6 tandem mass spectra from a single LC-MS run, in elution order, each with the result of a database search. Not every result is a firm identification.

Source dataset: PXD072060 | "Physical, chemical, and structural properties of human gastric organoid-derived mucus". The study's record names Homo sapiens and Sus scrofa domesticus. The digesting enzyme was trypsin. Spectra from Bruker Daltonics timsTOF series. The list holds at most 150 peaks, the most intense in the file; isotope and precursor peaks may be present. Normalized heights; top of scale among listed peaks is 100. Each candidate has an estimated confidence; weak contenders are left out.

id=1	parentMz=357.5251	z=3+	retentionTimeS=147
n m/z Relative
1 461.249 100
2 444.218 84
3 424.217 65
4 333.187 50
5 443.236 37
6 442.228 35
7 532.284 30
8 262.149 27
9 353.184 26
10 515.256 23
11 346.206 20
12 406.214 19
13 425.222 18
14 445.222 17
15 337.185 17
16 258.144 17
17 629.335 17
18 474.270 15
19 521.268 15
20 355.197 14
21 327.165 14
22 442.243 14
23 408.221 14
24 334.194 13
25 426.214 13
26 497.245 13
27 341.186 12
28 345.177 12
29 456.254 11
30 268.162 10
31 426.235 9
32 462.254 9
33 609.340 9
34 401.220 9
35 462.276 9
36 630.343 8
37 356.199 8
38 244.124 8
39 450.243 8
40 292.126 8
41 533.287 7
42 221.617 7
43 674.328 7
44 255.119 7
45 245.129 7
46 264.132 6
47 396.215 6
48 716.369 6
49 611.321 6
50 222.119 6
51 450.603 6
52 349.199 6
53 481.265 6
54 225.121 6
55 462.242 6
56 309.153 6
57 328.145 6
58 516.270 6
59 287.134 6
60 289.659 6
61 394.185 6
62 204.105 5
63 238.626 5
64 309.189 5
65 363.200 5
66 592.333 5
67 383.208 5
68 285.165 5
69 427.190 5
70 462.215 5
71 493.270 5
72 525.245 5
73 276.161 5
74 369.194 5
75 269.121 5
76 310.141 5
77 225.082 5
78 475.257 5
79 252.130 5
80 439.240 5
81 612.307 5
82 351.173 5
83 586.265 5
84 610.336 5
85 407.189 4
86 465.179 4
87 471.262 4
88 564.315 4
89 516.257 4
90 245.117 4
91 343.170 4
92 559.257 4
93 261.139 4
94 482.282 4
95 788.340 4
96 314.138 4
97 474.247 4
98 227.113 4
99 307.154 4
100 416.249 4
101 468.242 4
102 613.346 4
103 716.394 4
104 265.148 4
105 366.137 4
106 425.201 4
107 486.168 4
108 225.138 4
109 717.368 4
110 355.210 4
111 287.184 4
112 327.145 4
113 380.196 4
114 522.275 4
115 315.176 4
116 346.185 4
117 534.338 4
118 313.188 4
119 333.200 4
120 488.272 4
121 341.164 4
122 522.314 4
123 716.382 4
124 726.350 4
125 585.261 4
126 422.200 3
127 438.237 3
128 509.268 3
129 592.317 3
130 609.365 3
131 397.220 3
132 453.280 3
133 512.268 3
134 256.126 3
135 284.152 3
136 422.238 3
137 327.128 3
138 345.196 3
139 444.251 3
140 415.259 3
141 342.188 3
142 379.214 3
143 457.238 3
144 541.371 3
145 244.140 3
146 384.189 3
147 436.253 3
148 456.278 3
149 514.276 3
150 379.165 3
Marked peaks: 256.126 (SPA internal), 268.162 (b3), 287.134 (AGSA internal), 315.176 (y7 2+), 337.185 (b4-H2O), 355.197 (b4), 384.189 (PAGSA internal), 424.217 (b5-H2O), 425.222 (b5-H2O isotope), 442.228 (b5), 443.236 (y5-H2O), 444.218 (y5-NH3), 445.222 (y5-NH3 isotope), 461.249 (y5), 462.254 (y5 isotope), 514.276 (y6-H2O), 515.256 (y6-NH3), 516.257 (y6-NH3 isotope), 521.268 (b6-H2O), 522.275 (b6-H2O isotope), 532.284 (y6), 533.287 (y6 isotope), 592.317 (b7-H2O), 611.321 (y7-H2O), 612.307 (y7-NH3), 629.335 (y7), 630.343 (y7 isotope), 716.369 (y8), 717.368 (y8 isotope)
Best match: AVPSSPAGSAAR (0.90)
Formula: C44H75N15O16
Cleavages seen: 5 of 11

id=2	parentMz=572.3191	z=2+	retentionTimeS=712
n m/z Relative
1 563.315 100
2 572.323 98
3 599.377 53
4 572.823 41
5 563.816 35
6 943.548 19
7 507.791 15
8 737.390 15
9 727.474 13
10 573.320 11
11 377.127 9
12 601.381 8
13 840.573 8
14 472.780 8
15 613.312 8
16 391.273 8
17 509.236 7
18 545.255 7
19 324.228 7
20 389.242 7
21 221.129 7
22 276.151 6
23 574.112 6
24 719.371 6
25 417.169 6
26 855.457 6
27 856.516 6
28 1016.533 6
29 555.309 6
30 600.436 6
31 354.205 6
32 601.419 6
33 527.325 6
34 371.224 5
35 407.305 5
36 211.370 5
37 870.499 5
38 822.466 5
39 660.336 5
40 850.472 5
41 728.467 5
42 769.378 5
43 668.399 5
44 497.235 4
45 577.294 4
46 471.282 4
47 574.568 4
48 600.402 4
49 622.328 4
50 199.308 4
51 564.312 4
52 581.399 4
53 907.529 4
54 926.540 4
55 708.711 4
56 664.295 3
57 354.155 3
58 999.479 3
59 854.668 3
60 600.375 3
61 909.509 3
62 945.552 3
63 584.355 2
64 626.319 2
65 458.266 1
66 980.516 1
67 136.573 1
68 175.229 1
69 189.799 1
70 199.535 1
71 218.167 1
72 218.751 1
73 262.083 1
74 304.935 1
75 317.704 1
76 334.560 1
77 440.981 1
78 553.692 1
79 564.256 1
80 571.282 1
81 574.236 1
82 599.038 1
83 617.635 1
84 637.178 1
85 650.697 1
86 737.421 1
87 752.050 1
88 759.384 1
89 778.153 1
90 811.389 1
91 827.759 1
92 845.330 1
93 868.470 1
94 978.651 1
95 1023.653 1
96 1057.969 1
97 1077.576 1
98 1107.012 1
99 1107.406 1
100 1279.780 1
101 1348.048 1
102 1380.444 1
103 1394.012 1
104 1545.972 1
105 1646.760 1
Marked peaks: 276.151 (y3), 324.228 (IPL internal), 371.224 (y4-H2O), 389.242 (y4), 545.255 (b4), 563.315 (p-H2O 2+), 563.816 (p-H2O 2+ isotope), 599.377 (y6), 600.375 (y6 isotope), 737.390 (b6-H2O), 850.472 (b7-H2O), 868.470 (b7)
Best match: YHMIPLISGI (0.85); alternatively something unlisted (0.15)
Formula: C54H86N12O13S
Cleavages seen: 3 of 9

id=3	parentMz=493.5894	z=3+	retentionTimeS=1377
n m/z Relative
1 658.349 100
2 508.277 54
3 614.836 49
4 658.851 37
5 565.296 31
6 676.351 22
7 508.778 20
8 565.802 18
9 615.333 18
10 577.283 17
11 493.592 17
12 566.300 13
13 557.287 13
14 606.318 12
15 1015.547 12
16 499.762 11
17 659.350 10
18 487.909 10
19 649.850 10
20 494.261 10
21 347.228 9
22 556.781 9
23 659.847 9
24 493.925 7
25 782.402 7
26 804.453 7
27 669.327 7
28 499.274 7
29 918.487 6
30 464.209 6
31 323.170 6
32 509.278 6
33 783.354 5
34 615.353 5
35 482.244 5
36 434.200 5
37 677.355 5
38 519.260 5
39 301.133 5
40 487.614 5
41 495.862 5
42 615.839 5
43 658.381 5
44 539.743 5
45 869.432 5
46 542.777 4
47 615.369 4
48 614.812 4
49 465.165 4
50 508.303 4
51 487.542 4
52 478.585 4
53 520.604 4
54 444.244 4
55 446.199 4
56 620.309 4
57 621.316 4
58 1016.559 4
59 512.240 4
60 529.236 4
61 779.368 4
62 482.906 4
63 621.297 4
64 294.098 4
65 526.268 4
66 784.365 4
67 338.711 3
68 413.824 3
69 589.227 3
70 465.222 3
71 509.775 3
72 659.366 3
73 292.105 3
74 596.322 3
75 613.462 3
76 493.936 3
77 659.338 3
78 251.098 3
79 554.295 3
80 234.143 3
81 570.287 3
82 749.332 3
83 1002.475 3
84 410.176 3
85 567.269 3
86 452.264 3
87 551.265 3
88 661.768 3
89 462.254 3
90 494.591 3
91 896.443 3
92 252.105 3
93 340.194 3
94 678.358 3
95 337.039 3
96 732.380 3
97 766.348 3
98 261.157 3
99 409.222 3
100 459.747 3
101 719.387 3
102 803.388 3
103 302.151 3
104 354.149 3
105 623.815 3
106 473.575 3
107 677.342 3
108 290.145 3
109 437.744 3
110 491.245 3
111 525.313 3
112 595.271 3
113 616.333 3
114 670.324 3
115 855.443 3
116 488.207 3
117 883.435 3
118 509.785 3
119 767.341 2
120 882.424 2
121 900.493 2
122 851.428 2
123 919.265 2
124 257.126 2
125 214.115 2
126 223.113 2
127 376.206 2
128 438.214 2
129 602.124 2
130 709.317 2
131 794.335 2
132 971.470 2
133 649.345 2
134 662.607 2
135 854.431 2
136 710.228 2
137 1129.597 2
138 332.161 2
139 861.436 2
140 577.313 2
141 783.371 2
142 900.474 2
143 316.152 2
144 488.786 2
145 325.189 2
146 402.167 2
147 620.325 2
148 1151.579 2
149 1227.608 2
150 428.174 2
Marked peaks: -
Best match: none found

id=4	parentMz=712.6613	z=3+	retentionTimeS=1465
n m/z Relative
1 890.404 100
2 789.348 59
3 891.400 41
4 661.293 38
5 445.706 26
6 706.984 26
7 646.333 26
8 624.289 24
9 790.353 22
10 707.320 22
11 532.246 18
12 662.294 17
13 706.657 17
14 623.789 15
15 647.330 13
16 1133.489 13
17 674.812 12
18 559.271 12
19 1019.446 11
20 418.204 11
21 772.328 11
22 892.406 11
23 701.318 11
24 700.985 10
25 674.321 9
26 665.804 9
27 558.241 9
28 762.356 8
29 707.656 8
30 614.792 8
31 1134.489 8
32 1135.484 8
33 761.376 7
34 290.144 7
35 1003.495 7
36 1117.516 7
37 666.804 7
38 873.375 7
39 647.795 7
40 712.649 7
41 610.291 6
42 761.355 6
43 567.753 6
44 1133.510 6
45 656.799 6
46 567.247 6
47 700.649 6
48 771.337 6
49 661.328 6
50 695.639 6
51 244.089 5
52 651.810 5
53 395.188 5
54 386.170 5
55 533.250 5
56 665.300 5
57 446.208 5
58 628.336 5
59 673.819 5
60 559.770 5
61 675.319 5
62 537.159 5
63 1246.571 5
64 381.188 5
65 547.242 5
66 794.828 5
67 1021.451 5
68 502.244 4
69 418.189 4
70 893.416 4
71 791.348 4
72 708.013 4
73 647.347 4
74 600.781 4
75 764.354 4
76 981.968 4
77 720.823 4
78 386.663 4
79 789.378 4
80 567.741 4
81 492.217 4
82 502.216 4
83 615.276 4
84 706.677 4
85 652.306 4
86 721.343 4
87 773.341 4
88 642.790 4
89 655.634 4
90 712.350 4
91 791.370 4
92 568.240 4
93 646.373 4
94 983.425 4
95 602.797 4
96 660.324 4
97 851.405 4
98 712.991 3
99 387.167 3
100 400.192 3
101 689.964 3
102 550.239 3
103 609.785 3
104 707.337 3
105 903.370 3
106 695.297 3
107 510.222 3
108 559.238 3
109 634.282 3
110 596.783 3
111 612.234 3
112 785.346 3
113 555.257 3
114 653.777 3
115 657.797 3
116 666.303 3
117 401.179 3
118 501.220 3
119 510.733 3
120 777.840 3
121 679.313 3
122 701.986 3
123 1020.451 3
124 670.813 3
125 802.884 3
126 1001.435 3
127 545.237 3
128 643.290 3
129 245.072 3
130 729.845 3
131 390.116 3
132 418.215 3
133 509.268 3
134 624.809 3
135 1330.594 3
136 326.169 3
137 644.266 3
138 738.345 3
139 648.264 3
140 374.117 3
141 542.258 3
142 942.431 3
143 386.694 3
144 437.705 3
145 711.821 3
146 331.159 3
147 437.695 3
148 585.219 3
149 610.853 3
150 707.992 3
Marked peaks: 445.706 (y7 2+), 446.208 (LNM[Oxidation]A internal), 559.271 (y9 2+), 559.770 (y9 2+ isotope), 615.276 (y10-NH3 2+), 623.789 (y10 2+), 665.300 (y11-H2O 2+), 665.804 (y11-NH3 2+), 666.303 (y11-NH3 2+ isotope), 706.657 (p-H2O 3+), 706.984 (p-NH3 3+), 707.320 (p-NH3 3+ isotope), 707.656 (p-NH3 3+ 2nd isotope), 707.992 (p-NH3 3+ 3rd isotope), 771.337 (b7-H2O), 789.348 (b7), 790.353 (b7 isotope), 873.375 (y7-NH3), 890.404 (b8), 891.400 (b8 isotope), 892.406 (b8 2nd isotope), 893.416 (b8 3rd isotope), 1001.435 (b9-H2O), 1019.446 (b9), 1020.451 (b9 isotope), 1117.516 (y9), 1246.571 (b11), 1330.594 (y11-NH3)
Best match: LPSAPC[Carbamidomethyl]YTELNM[Oxidation]AAC[Carbamidomethyl]FFK (0.60); alternatively something unlisted (0.40)

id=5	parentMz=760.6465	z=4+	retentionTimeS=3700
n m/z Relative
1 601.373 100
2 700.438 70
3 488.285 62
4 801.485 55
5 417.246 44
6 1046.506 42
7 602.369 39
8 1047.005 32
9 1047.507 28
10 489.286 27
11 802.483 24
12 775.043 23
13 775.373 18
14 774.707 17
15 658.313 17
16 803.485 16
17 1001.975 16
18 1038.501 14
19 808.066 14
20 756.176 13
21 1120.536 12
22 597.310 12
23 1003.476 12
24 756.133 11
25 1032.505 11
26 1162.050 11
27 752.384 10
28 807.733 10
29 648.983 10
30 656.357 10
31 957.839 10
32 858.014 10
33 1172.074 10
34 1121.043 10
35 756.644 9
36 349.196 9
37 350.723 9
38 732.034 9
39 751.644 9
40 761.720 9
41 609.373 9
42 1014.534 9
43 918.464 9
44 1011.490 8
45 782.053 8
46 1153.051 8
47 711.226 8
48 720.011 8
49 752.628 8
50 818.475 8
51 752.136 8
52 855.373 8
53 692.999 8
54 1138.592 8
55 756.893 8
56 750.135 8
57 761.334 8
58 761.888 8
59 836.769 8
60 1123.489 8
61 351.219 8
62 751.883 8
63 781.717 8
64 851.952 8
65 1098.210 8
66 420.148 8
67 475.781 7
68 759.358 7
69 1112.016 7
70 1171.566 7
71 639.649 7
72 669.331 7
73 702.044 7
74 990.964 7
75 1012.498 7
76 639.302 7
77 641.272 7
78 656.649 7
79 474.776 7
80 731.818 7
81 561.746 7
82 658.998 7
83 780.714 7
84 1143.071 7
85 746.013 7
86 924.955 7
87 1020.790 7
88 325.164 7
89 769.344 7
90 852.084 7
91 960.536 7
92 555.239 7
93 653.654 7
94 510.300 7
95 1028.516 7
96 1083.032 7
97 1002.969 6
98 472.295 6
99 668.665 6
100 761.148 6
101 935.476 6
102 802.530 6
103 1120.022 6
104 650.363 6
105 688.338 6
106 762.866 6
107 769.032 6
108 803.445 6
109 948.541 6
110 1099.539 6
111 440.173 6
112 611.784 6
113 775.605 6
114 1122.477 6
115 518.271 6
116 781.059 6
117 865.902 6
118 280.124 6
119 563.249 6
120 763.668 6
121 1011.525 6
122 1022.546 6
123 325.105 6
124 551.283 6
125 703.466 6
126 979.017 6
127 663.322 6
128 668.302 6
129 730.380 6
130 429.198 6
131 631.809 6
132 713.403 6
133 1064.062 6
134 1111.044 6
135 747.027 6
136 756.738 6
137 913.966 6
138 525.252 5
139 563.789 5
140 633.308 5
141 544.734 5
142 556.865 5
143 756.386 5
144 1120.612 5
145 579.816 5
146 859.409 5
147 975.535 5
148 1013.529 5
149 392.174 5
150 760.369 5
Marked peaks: 474.776 (y8 2+), 601.373 (y5), 669.331 (b14 2+), 747.027 (b23 3+), 756.133 (p-H2O 4+), 756.386 (p-NH3 4+), 756.644 (p-NH3 4+ isotope), 756.893 (p-NH3 4+ 2nd isotope), 801.485 (y7), 802.483 (y7 isotope), 803.485 (y7 2nd isotope), 851.952 (y16 2+), 859.409 (b18-NH3 2+), 948.541 (y8), 1013.529 (y19 2+), 1046.506 (b22 2+), 1047.005 (b22 2+ isotope), 1047.507 (b22 2+ 2nd isotope), 1120.022 (b23 2+)
Best match: FQAAGAAQATPSHVGDQPGGRSFSLRAQVK (0.60); alternatively something unlisted (0.40)

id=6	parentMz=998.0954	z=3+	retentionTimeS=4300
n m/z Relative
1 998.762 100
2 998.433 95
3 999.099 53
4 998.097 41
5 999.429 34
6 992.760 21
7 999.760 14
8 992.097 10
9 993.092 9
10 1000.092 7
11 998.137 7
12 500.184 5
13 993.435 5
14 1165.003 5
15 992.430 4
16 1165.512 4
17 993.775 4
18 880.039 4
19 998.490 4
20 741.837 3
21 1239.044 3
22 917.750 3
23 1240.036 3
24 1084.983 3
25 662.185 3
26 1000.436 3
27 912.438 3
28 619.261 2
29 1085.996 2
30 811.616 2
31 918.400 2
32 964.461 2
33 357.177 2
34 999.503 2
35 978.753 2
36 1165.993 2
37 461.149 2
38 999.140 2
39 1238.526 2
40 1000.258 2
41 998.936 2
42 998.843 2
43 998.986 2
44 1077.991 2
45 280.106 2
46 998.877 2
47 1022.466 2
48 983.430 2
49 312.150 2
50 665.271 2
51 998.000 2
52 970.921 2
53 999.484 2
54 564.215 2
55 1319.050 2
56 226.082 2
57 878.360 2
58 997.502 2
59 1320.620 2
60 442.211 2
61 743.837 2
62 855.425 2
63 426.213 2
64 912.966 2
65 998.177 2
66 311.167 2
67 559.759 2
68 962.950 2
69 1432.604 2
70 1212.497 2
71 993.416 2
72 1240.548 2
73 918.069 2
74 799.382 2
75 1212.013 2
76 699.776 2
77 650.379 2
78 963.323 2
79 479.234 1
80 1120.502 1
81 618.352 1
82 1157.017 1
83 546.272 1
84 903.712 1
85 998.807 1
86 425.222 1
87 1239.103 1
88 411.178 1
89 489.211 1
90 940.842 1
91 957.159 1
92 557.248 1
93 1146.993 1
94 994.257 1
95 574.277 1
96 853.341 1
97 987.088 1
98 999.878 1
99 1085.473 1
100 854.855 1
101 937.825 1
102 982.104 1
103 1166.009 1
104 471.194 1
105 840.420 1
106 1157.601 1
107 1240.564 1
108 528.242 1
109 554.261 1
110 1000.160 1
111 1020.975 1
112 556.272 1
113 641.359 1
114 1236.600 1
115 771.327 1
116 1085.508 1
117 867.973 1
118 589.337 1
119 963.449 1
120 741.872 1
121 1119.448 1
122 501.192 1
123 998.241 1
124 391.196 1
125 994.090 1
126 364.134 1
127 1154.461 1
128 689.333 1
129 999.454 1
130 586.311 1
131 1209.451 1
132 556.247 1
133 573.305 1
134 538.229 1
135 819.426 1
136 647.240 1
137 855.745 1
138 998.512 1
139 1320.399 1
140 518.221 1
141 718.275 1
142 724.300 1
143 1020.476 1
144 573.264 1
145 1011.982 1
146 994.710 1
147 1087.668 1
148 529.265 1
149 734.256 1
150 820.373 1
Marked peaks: 226.082 (b2-H2O), 357.177 (b3), 425.222 (y3), 461.149 (EDTD internal), 500.184 (b4-NH3), 501.192 (b4-NH3 isotope), 554.261 (y4), 559.759 (y9-H2O 2+), 647.240 (b5-NH3), 741.837 (y12 2+), 912.438 (y15 2+), 962.950 (y16 2+), 963.449 (y16 2+ isotope), 992.097 (p-H2O 3+), 992.430 (p-H2O 3+ isotope), 998.097 (p 3+), 1020.476 (y17 2+), 1020.975 (y17 2+ isotope), 1084.983 (y18 2+), 1119.448 (b18-NH3 2+), 1165.003 (y19 2+), 1165.512 (y19 2+ isotope), 1166.009 (y19 2+ 2nd isotope), 1238.526 (y20 2+), 1432.604 (y23 2+)
Best match: QDLC[Carbamidomethyl]FC[Carbamidomethyl]EDTDLLSC[Carbamidomethyl]VC[Carbamidomethyl]HTLAEYSR (0.90)
Formula: C123H190N34O45S4
Cleavages seen: 11 of 23